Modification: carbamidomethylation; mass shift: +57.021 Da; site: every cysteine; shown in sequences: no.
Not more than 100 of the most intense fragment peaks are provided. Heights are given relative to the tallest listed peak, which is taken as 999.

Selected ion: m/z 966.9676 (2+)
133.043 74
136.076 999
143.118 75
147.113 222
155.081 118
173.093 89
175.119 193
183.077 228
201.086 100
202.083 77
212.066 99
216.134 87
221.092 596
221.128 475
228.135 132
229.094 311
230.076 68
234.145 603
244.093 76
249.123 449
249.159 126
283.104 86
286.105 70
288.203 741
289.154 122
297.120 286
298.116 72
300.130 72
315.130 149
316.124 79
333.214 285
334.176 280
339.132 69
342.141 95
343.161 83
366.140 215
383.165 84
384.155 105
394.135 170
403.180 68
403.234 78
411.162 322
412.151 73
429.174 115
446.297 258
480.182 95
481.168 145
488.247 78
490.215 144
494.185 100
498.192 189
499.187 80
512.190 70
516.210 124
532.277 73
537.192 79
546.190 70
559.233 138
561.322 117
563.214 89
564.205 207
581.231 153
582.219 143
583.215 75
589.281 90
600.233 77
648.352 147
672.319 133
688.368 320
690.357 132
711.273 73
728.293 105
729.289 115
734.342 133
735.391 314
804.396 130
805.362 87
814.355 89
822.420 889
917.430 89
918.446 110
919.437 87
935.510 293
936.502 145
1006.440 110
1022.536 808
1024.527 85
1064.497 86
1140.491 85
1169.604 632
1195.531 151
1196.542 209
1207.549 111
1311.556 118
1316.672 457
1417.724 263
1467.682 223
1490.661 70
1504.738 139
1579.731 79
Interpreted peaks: y1 +K at 147.113 | y2 +S at 234.145 | y3 +V at 333.214 | y4 +L at 446.297 | y5 +D at 561.322 | y6 +S at 648.352 | y7 +S at 735.391 | y8 +S at 822.420 | y9 +I at 935.510 | y10 +S at 1022.536 | y11 +F at 1169.604 | y12 +F at 1316.672 | y13 +T at 1417.724 | y14 +S at 1504.738 | b2 +EA at 201.086 | b3 +N at 315.130 | b4 +N at 429.174 | b5 +S at 516.210 | y2-H2O at 216.134 | b2-H2O at 183.077 | b3-H2O at 297.120 | b4-H2O at 411.162 | b4-NH3 at 412.151 | b5-H2O at 498.192 | b6-NH3 at 600.233 | a2 at 173.093 | internal NS at 202.083 | internal TF-CO at 221.128 | internal NN at 229.094 | internal TF at 249.123 | internal NNS-H2O at 298.116 | internal ANN at 300.130 | internal NNS at 316.124 | internal SSDL at 403.180
Peptide: EANNSTFFSISSSDLVSK
Certainty: near certain
Formula: C83H129N21O32 | Theoretical neutral mass: 1931.9113 Da | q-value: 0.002 | Measured neutral mass: 1931.921 Da | Order not fixed by the main ion series: E1-A2

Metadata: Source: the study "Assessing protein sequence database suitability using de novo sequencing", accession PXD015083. Protein cleavage by trypsin. Dissociation method: HCD.